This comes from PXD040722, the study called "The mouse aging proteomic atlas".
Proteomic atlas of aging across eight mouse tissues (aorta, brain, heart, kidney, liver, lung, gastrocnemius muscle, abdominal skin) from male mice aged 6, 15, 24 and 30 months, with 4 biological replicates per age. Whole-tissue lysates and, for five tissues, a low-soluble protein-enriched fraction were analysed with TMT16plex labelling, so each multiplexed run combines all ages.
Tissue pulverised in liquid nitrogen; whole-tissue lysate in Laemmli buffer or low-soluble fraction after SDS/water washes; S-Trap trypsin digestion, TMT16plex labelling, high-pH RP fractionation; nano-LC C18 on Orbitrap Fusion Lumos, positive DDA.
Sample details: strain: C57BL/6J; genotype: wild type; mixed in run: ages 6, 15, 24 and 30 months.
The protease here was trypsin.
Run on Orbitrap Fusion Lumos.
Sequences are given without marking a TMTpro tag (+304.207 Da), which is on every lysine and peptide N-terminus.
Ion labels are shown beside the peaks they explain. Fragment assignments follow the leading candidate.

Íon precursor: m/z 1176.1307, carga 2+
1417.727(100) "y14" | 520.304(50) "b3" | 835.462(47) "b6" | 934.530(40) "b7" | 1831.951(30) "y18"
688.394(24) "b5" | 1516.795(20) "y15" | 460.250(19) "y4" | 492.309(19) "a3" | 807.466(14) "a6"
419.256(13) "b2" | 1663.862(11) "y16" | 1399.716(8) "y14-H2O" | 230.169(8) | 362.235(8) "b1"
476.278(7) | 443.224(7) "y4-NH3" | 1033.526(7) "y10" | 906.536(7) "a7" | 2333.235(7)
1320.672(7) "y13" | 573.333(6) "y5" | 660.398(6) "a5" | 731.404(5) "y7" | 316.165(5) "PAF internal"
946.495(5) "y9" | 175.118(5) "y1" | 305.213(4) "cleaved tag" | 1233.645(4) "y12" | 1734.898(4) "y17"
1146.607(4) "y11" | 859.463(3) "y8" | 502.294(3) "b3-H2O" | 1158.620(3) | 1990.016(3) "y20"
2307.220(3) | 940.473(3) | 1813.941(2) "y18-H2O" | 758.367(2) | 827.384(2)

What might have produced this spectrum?
GGTPAFVPSSLSSQASLPTSR
Reliability: very high

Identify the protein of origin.
PDZ and LIM domain protein 2 (Pdlim2, Q8R1G6), residues 252 to 272.

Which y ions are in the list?
y1, y4, y5, y7, y8, y9, y10, y11, y12, y13, y14, y15, y16, y17, y18 and y20.

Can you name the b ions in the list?
b1, b2, b3, b5, b6 and b7.

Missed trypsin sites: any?
No site was missed.